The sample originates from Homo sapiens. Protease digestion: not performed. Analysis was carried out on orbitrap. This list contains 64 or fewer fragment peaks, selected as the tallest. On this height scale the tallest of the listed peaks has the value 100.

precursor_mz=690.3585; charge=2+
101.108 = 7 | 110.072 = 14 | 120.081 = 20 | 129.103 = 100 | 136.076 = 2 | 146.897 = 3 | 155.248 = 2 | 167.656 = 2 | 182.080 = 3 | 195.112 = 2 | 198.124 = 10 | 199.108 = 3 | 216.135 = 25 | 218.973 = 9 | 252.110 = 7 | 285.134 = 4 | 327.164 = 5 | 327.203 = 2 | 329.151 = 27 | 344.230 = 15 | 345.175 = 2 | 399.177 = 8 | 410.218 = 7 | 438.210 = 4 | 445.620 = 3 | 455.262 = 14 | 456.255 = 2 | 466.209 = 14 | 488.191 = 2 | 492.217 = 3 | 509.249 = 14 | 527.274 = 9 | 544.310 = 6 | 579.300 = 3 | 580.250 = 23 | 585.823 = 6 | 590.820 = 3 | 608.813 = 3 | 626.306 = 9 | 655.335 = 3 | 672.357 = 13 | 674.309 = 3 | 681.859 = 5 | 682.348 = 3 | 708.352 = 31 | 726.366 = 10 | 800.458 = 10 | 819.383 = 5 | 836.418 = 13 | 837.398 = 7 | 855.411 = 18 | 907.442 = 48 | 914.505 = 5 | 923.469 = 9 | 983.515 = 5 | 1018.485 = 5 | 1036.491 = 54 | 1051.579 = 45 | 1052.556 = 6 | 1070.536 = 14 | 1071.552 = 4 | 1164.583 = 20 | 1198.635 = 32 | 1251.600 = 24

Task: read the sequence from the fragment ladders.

The uncharged mass of the precursor at m/z 690.3585 (2+) is 1378.702 Da.

Take water plus a proton (19.018) as the start and read the y series from the C-terminus:
y1 182.080: +163.062 = Y
y2 329.151: +147.071 = F
y3 466.209: +137.058 = H
y ion 580.250: +114.041 = possibly N, or G + G
y ion 708.352: +128.102 = K
y ion 836.418: +128.066 = Q
y ion 907.442: +71.024 = A
y ion 1036.491: +129.049 = E
y ion 1164.583: +128.092 = K
y ion 1251.600: +87.017 = S
What remains between the final y ion and the whole peptide (MH+)? 128.11 = K

b ladder (N-terminus first), start = proton (1.007):
b2 216.135: +215.128 = maybe K + S; order not shown
b3 344.230: +128.095 = K
b5 544.310: +200.080 = maybe A + E, or C + P; order not shown
b6 672.357: +128.047 = Q
b7 800.458: +128.101 = K
b ion 914.505: +114.047 = possibly N, or G + G
b ion 1051.579: +137.074 = H
b ion 1198.635: +147.056 = F
From the final b ion to the full peptide (MH+, water subtracted): 163.06 = Y

From these steps alone: KSKEAQK{114.047}HFY.

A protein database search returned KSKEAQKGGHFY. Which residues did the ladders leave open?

GG weighs 114.043, for the gap of 114.047.
Total: 1378.699 Da calculated, 1378.702 Da from the precursor.

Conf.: very strong
Identified fragments: {"y1 +Y": 182.080, "y2 +F": 329.151, "y3 +H": 466.209, "y5 +GG": 580.250, "y6 +K": 708.352, "y7 +Q": 836.418, "y8 +A": 907.442, "y9 +E": 1036.491, "y10 +K": 1164.583, "y11 +S": 1251.600, "y11++": 626.306, "b2 +KS": 216.135, "b3 +K": 344.230, "b5 +EA": 544.310, "b6 +Q": 672.357, "b7 +K": 800.458, "b9 +GG": 914.505, "b10 +H": 1051.579, "b11 +F": 1198.635, "y7-NH3": 819.383, "y9-H2O": 1018.485, "b2-H2O": 198.124, "b2-NH3": 199.108, "b3-NH3": 327.203, "b4-H2O": 455.262, "b5-NH3": 527.274, "b6-NH3": 655.335, "b11-H2O++": 590.820, "a1": 101.108, "int GGH": 252.110, "int HF": 285.134, "int SKE-H2O": 327.164, "int SKE": 345.175, "int GGHF": 399.177, "imm. H": 110.072, "imm. F": 120.081, "imm. Y": 136.076}